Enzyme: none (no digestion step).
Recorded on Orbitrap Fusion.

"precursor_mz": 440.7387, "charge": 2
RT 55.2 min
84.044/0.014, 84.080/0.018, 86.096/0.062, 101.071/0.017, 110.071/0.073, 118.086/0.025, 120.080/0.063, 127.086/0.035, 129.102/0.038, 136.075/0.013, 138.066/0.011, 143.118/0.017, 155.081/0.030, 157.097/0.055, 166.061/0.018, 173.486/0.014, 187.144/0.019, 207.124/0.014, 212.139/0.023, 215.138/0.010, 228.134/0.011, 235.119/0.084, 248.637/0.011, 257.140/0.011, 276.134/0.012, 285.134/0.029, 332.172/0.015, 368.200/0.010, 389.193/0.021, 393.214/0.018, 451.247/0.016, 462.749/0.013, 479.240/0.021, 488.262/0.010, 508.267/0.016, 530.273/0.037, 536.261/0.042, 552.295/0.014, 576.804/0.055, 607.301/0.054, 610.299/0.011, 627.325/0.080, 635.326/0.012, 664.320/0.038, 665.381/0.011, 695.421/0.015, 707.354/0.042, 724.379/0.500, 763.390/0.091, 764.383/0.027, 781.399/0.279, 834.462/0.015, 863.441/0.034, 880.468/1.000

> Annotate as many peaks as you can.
[(84.044, "Imm-Q-NH3"), (101.071, "Imm-Q"), (110.071, "Imm-H"), (118.086, "y1+"), (120.080, "Imm-F"), (127.086, "int GP-CO"), (129.102, "a2+"), (155.081, "int GP"), (157.097, "b2+"), (207.124, "int PH-CO"), (228.134, "y2-H2O+"), (235.119, "int PH"), (257.140, "int HF-CO"), (276.134, "int FQ"), (285.134, "int HF"), (332.172, "int PPH"), (389.193, "int GPPH"), (393.214, "y3+"), (479.240, "int PPHF"), (488.262, "b5+"), (530.273, "y4+"), (607.301, "int PPHFQ"), (610.299, "y5-NH3+"), (627.325, "y5+"), (635.326, "b6+"), (707.354, "y6-NH3+"), (724.379, "y6+"), (763.390, "b7+"), (781.399, "y7+"), (880.468, "p+")]

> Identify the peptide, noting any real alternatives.
1. VGPPHFQV (secure)

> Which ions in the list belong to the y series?
y1, y3, y4, y5, y6 and y7.

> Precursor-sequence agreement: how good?
m/z calculated: 440.7374. Resulting error: +2.9 ppm.

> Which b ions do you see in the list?
b2, b5, b6 and b7.